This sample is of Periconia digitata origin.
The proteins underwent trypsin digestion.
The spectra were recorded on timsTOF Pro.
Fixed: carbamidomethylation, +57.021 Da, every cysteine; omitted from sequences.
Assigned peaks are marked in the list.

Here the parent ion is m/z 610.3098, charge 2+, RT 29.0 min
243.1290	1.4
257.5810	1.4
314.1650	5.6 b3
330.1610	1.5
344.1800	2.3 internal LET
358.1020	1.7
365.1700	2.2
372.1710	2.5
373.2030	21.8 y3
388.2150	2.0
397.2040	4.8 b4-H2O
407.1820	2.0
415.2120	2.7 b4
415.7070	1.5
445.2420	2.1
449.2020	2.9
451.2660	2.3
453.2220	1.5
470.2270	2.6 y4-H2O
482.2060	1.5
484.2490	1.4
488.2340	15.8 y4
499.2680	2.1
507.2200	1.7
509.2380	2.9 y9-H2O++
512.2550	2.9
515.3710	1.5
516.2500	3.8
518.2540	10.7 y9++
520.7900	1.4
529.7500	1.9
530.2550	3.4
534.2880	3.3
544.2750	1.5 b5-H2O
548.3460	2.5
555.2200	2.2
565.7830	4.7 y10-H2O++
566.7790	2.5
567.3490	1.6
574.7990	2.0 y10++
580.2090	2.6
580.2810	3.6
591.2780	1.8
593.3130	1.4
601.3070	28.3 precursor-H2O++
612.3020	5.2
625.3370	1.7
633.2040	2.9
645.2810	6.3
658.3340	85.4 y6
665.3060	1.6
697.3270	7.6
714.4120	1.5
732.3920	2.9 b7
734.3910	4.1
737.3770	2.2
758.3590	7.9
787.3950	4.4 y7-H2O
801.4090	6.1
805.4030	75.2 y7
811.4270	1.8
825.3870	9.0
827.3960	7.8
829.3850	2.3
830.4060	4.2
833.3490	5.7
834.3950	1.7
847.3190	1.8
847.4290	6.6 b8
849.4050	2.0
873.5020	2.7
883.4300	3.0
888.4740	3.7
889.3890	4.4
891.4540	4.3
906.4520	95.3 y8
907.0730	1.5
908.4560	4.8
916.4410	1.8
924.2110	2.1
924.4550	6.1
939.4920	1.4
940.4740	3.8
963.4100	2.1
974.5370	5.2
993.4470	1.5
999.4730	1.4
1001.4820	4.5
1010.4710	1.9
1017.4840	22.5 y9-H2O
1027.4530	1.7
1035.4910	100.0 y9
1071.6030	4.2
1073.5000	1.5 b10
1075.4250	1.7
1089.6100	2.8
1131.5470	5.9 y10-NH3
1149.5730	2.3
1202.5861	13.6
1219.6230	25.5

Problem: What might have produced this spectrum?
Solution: ALETFGLDPEK
Match confidence: 0.99

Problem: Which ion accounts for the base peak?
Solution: It is y9 at m/z 1035.4910: the last 9 residues (ETFGLDPEK), charge 1+.

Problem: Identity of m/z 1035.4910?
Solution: What appears at m/z 1035.4910 is y9, namely the last 9 residues (ETFGLDPEK), charge 1+.

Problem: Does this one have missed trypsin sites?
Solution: Count: 0.

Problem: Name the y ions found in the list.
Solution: y3, y4, y6, y7, y8, y9 and y10.